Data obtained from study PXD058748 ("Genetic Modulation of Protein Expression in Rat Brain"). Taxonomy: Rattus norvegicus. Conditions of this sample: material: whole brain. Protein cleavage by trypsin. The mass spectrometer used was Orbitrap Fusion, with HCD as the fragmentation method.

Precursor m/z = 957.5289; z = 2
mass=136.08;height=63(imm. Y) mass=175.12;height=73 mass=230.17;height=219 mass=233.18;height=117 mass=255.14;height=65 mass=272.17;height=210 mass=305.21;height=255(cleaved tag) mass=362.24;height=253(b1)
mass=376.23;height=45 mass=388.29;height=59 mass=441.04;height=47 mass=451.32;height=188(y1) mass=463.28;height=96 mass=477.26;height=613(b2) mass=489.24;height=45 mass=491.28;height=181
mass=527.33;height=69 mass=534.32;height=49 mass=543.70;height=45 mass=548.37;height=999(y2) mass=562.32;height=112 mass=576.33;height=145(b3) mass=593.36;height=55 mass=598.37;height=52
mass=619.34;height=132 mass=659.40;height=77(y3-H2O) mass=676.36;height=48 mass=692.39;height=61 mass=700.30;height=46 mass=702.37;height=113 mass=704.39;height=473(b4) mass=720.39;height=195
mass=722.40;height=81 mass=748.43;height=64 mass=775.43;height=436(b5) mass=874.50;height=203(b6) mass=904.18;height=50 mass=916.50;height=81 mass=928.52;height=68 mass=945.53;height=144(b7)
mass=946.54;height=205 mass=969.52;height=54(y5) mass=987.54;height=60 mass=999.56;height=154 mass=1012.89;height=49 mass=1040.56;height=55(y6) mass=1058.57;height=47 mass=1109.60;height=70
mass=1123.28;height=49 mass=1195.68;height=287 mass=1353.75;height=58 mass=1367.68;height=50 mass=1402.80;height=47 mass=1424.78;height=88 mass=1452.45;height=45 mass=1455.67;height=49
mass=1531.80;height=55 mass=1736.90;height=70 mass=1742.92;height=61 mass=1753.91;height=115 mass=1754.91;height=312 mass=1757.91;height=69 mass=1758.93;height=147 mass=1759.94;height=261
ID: [+304.2071]-GDVQAVAYEEPK[+304.2071]
Conf.: very high
PTMs: a TMTpro tag on the N-terminus and a TMTpro tag on K12
Precursor error: +2.1 ppm
Share of listed intensity explained: 45%
Source protein: Mothers against decapentaplegic homolog 1 (Smad1, P97588)
Location: 261-272
Organism: Rattus norvegicus
Order not fixed by the main ion series: Y8-E10